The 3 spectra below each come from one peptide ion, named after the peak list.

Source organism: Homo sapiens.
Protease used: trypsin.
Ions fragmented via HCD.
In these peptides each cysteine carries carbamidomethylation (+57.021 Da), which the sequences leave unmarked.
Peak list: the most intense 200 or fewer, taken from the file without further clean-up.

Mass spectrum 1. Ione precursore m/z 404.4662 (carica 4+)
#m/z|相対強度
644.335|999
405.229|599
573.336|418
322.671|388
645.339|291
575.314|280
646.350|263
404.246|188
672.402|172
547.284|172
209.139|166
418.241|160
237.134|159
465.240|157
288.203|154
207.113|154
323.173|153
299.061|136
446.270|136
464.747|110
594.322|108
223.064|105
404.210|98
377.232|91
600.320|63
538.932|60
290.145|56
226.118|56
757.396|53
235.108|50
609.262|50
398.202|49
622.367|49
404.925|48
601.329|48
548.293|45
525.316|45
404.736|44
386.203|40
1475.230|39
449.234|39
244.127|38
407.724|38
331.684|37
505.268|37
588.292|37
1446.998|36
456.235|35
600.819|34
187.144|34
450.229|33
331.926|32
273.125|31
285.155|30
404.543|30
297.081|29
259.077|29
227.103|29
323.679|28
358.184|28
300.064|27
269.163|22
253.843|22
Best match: TADKATVNGLPEKDR (secure)
PTMs: none
Formula: C67H115N21O25
Bond coverage: 10 of 14
Protein match: Leukocyte-associated immunoglobulin-like receptor 1 (LAIR1, Q6GTX8)
Location: 220-234
Residues whose order the peaks leave open: A2-K4, G9-L10, D14-R15
Assigned peaks: 290.145 is y2; 418.241 is y3; 547.284 is y4; 644.335 is y5; 322.671 is y5(2+); 407.724 is y7(2+); 464.747 is y8(2+); 600.320 is y11(2+); 757.396 is y14(2+); 505.268 is y14(3+); 244.127 is b5(2+); 588.292 is b6; 456.235 is y8-17(2+); 398.202 is b4-18; 227.103 is int PE; 285.155 is int NGL; 386.203 is int ADKA; 323.173 is y5(2+) M+1; 548.293 is y4 M+1; 600.819 is y11(2+) M+1; 645.339 is y5 M+1

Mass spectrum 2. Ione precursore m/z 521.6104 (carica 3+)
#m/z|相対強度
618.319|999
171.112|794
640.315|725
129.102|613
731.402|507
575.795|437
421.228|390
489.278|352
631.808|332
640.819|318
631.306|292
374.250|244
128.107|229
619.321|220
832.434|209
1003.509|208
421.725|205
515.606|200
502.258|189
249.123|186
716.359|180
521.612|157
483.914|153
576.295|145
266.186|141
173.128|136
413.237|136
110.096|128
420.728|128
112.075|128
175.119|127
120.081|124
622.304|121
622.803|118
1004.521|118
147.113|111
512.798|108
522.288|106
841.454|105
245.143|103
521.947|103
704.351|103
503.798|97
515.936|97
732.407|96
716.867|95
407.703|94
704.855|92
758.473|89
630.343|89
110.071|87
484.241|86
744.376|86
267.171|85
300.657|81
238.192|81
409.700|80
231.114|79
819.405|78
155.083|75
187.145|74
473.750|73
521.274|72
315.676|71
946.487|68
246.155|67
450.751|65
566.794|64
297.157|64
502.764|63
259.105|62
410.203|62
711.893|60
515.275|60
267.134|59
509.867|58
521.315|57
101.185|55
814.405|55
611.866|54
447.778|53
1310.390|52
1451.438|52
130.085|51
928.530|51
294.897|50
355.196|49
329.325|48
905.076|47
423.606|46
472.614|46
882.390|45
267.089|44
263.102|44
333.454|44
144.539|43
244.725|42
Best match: [Acetyl]-LKEFGNTLEDKAR (secure)
PTMs: acetylation on the N-terminus
Formula: C68H111N19O23
Bond coverage: 10 of 12
Protein match: Apolipoprotein C-I (APOC1, P02654)
Location: 37-49
Residues whose order the peaks leave open: L1-K2, N6-T7
Assigned peaks: 175.119 is y1; 246.155 is y2; 374.250 is y3; 489.278 is y4; 245.143 is y4(2+); 618.319 is y5; 731.402 is y6; 946.487 is y8; 473.750 is y8(2+); 1003.509 is y9; 502.258 is y9(2+); 575.795 is y10(2+); 640.315 is y11(2+); 413.237 is b3; 566.794 is y10-18(2+); 631.306 is y11-18(2+); 631.808 is y11-17(2+); 266.186 is b2-18; 267.171 is b2-17; 300.657 is b5-17(2+); 814.405 is b7-18; 407.703 is b7-18(2+); 128.107 is a1; 515.606 is prec-18(3+); 521.612 is prec(3+); 120.081 is imm(F); 502.764 is y9(2+) M+1; 515.936 is prec-18(3+) M+1; 521.947 is prec(3+) M+1; 576.295 is y10(2+) M+1; 619.321 is y5 M+1; 640.819 is y11(2+) M+1; 732.407 is y6 M+1

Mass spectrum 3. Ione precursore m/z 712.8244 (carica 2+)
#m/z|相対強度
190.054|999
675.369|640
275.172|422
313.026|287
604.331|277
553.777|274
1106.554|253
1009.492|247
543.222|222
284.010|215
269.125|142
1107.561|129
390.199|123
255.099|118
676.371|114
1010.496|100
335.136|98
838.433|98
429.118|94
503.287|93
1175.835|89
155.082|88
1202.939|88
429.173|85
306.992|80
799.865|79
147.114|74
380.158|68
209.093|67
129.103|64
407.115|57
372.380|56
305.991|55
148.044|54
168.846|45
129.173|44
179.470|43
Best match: [Acetyl]-M[Oxidation]EPGNYATLDGAK (secure)
PTMs: acetylation on the N-terminus and oxidation on M1
Formula: C60H93N15O23S
Bond coverage: 10 of 12
Protein match: Homeobox protein Hox-B13 (HOXB13, Q92826)
Location: 1-13
Residues whose order the peaks leave open: G4-N5, G11-A12
Assigned peaks: 147.114 is y1; 275.172 is y3; 390.199 is y4; 503.287 is y5; 604.331 is y6; 675.369 is y7; 838.433 is y8; 1009.492 is y10; 1106.554 is y11; 553.777 is y11(2+); 190.054 is b1; 129.103 is y1-18; 255.099 is b2-64; 155.082 is int PG; 269.125 is int PGN; 335.136 is int GNY; 676.371 is y7 M+1; 1010.496 is y10 M+1; 1107.561 is y11 M+1